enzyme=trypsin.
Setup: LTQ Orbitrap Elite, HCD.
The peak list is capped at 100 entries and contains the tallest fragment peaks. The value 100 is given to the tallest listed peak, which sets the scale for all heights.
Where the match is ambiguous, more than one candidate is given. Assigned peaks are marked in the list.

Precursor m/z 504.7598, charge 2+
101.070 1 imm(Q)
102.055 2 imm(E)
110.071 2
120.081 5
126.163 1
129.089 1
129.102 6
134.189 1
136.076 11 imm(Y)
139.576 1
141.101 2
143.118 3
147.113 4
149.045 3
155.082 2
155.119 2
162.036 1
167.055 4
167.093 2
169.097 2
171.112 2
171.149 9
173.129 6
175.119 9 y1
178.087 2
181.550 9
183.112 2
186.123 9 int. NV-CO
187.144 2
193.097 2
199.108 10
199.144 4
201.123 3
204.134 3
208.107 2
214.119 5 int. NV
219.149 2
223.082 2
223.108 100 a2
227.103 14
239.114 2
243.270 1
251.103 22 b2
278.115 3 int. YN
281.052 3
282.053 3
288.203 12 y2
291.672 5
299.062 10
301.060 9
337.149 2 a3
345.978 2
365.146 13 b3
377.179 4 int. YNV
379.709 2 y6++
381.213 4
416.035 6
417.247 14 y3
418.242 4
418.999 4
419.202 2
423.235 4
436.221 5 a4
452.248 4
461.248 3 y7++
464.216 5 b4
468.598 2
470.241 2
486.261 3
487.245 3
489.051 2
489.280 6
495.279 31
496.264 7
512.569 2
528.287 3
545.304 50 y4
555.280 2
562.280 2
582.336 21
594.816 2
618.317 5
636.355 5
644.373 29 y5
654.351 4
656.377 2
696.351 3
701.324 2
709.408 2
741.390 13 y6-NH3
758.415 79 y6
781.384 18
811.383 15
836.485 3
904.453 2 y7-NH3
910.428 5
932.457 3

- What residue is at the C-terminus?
  Arginine (R).

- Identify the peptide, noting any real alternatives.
  SYNVQELR (very strong, 99%)